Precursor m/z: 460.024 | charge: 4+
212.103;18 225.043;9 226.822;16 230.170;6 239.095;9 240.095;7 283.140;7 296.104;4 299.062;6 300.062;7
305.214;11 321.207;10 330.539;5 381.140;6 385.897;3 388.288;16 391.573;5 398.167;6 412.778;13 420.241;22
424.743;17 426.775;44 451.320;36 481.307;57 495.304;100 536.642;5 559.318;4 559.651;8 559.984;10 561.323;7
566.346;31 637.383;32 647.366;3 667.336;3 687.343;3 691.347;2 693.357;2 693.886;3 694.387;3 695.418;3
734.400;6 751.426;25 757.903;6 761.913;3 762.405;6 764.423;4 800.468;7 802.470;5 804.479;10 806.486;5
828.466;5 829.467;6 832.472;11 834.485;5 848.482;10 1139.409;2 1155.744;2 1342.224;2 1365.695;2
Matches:
  [TMTpro]-DK[TMTpro]HPNADK[TMTpro] 99%
Modifications: a TMTpro tag on the N-terminus, a TMTpro tag on K2 and a TMTpro tag on K8; Share of listed intensity explained: 55%; Cleavages seen: 7 of 7; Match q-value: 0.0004; From protein: Phenylalanine--tRNA ligase beta subunit (pheT, Q6MMJ1); Protein positions: 57-64
What each peak is:
212.103: internal PN
283.140: internal PNA
305.214: tag ion
330.539: b3³⁺
398.167: internal PNAD
420.241: b1
424.743: y5²⁺
426.775: b2²⁺
451.320: y1
495.304: b3²⁺
566.346: y2
637.383: y3
693.886: b7²⁺
694.387: b7²⁺+i
734.400: y4-NH3
751.426: y4
848.482: y5

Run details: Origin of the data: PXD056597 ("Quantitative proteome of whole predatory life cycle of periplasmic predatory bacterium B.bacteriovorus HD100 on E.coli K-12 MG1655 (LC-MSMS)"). Sample organism: Bdellovibrio bacteriovorus HD100. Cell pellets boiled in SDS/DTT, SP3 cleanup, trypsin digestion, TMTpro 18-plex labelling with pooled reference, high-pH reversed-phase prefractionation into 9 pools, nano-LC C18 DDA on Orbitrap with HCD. Experimental condition: strain: HD100 and K-12 MG1655; material: cell pellet; genotype: wild type; medium: Ca/HEPES buffer. The proteins underwent trypsin digestion. Measured on Orbitrap Fusion Lumos.